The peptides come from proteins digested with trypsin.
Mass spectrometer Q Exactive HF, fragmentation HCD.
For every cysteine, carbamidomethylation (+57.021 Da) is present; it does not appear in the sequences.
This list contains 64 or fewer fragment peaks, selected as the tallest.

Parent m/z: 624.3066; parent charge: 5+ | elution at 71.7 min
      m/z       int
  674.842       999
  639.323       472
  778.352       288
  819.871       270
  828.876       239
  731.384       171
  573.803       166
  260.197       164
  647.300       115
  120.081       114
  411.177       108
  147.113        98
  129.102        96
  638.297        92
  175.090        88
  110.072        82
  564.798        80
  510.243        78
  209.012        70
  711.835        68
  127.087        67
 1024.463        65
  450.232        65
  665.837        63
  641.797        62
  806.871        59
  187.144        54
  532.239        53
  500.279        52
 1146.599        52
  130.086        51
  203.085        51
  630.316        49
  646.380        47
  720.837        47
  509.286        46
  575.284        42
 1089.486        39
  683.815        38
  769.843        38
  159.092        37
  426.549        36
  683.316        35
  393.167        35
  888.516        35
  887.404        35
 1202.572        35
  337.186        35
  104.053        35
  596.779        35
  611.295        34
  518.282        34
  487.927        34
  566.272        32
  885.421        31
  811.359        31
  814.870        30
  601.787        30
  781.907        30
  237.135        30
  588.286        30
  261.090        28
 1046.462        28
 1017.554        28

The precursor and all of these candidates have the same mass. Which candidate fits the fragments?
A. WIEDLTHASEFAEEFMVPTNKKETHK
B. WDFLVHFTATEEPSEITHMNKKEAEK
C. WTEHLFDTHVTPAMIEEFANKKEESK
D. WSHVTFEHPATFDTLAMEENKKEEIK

Candidate D. How many b and y ions does each candidate match? 1 for A, 1 for B, 1 for C and 27 for D.

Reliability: 0.99
Labelled peaks:
| m/z | ion |
|---|---|
| 147.113 | y1 |
| 260.197 | y2 |
| 518.282 | y4 |
| 646.380 | y5 |
| 888.516 | y7 |
| 1017.554 | y8 |
| 509.286 | y8²⁺ |
| 1146.599 | y9 |
| 573.803 | y9²⁺ |
| 639.323 | y10²⁺ |
| 426.549 | y10³⁺ |
| 674.842 | y11²⁺ |
| 450.232 | y11³⁺ |
| 731.384 | y12²⁺ |
| 487.927 | y12³⁺ |
| 781.907 | y13²⁺ |
| 411.177 | b3 |
| 510.243 | b4 |
| 611.295 | b5 |
| 887.404 | b7 |
| 1024.463 | b8 |
| 596.779 | b10²⁺ |
| 647.300 | b11²⁺ |
| 720.837 | b12²⁺ |
| 778.352 | b13²⁺ |
| 828.876 | b14²⁺ |
| 885.421 | b15²⁺ |
| 129.102 | y1-H2O |
| 130.086 | y1-NH3 |
| 564.798 | y9-H2O²⁺ |
| 630.316 | y10-H2O²⁺ |
| 665.837 | y11-H2O²⁺ |
| 393.167 | b3-H2O |
| 638.297 | b11-H2O²⁺ |
| 711.835 | b12-H2O²⁺ |
| 819.871 | b14-H2O²⁺ |
| 175.090 | int AM-CO |
| 203.085 | int AM |
| 237.135 | int HV |
| 261.090 | int ME |
| 500.279 | int ENKK |
| 532.239 | int PATFD |
| 104.053 | M immonium |
| 110.072 | H immonium |
| 120.081 | F immonium |
| 159.092 | W immonium |